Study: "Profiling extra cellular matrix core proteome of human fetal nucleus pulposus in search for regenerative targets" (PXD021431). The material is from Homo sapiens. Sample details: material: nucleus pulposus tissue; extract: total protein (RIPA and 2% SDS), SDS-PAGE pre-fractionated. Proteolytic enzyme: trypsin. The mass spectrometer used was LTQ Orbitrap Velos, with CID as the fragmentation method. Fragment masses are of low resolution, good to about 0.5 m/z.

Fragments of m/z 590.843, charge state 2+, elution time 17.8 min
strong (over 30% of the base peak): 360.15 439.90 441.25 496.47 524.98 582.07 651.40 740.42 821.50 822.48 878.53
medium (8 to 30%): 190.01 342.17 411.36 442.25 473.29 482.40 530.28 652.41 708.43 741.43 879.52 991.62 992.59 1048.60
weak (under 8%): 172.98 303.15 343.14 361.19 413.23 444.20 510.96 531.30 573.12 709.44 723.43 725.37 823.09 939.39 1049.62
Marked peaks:
y2 190.01
y3 303.15
y4 360.15
y5 473.29
y6 530.28
y8 740.42
b4 342.17
b5 441.25
b7 651.40
b8 708.43
b9 821.50
b9^2 411.36
b10 878.53
b10^2 439.90
b11 991.62
b11^2 496.47
b12 1048.60
b12^2 524.98
y2-17 172.98
y8-17 723.43
a5 413.23
precursor-18^2 582.07
y4 13C 361.19
b5 13C 442.25
y6 13C 531.30
b7 13C 652.41
b8 13C 709.44
y8 13C 741.43
b9 13C 822.48
b10 13C 879.52
b11 13C 992.59
b12 13C 1049.62
Ranked matches:
1. RGGAVPIGIGIGN, 0.99
Mods: none | Calculated mass: 1179.6724 Da | Intensity explained: 96% | Backbone bonds with an ion: 8 of 12 | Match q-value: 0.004 | Protein match: Collagen alpha-3(VI) chain (COL6A3, P12111) | Residues: 1157-1169 | Observed mass: 1179.671 Da | Specificity: one end was not made by the enzyme